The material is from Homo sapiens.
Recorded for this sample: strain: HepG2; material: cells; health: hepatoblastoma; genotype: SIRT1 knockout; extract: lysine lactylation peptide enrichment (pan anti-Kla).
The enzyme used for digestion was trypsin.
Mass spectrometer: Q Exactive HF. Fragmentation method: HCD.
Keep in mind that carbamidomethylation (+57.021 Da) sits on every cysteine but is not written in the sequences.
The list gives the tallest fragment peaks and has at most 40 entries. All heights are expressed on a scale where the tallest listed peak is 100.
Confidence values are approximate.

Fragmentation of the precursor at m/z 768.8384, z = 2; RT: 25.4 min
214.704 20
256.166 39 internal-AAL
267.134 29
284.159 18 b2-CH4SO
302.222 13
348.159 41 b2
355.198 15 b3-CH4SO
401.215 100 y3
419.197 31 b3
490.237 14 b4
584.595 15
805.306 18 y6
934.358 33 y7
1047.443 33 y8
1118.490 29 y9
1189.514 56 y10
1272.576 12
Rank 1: K(+72.02)M(+15.99)AALECEDPER, probability 90%
PTMs: lactylation on K1 and oxidation on M2
Molecular formula: C61H101N17O25S2
Precursor error: +1.7 ppm
Intensity explained: 83%
Bond coverage: 6 of 11
Protein: Leukocyte receptor cluster member 8 (LENG8, Q96PV6)
Neutral mass: 1535.662 Da
Residues whose order the peaks leave open: K1-M2, C7-D9, P10-R12